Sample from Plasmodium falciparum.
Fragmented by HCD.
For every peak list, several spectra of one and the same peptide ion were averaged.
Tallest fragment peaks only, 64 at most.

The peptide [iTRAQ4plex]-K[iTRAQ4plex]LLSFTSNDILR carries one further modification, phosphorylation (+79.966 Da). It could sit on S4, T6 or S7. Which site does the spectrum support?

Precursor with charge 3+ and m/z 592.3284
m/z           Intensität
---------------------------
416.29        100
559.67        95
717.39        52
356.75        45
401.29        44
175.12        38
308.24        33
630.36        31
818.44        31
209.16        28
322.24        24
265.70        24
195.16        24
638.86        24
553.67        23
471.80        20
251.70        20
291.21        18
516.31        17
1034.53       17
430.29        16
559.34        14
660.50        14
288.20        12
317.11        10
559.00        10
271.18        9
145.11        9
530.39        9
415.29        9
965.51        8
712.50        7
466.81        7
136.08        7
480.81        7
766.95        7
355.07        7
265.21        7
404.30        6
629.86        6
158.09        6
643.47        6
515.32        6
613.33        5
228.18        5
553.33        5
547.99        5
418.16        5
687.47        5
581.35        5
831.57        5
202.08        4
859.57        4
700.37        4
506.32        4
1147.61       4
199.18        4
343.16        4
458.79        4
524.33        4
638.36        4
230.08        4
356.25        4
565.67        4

Putting the modification on S4 matches y7 at 818.44 and y8 at 965.51; putting it on T6 does not. The observation of y6 at 717.39, y7 at 818.44 and y8 at 965.51 is consistent with S4 and inconsistent with S7. Site: S4. Peptide: [iTRAQ4plex]-K[iTRAQ4plex]LLS[Phospho]FTSNDILR.

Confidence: very high, 99%
Peaks accounted for: 145.11 (cleaved tag); 158.09 (y1-NH3); 175.12 (y1); 202.08 (int SN); 209.16 (b1²⁺); 230.08 (int ND); 265.70 (b2²⁺); 271.18 (y2-NH3); 288.20 (y2); 317.11 (int SND); 322.24 (b3²⁺); 343.16 (int NDI); 356.75 (b4-H3PO4²⁺); 401.29 (y3); 418.16 (int TSND); 430.29 (b5-H3PO4²⁺); 480.81 (b6-H3PO4²⁺); 516.31 (y4); 524.33 (b7-H3PO4²⁺); 530.39 (b2); 559.67 (p-H3PO4³⁺); 581.35 (b8-H3PO4²⁺); 613.33 (y5-NH3); 630.36 (y5); 638.86 (b9-H3PO4²⁺); 643.47 (b3); 700.37 (y6-NH3); 712.50 (b4-H3PO4); 717.39 (y6); 818.44 (y7); 859.57 (b5-H3PO4); 965.51 (y8); 1034.53 (y9-H3PO4); 1147.61 (y10-H3PO4)